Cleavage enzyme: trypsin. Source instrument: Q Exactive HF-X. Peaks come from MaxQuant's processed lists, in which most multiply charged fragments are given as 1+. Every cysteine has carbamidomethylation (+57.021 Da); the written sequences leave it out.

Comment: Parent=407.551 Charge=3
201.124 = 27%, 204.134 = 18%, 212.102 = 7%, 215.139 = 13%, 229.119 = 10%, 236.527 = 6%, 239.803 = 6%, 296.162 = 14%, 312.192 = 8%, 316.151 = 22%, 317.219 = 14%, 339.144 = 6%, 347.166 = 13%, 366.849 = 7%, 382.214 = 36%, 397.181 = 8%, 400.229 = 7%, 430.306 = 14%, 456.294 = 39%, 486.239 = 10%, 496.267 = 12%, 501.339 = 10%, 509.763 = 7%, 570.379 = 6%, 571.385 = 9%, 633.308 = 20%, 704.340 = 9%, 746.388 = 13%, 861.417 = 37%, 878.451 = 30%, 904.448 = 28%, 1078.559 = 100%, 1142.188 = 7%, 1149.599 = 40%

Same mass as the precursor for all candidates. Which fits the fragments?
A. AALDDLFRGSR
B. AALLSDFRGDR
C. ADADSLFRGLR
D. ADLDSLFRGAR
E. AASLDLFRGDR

Choose E, AASLDLFRGDR.

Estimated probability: 99%
Peak identities:
y3: 347.166
y6(2+): 382.214
y7: 878.451
y8(2+): 496.267
y9: 1078.559
y10: 1149.599
y4-NH3: 486.239
y5-NH3: 633.308
y6-NH3: 746.388
y7-NH3: 861.417
b3-H2O: 212.102
internal SL: 201.124
internal LD: 229.119
internal SLD: 316.151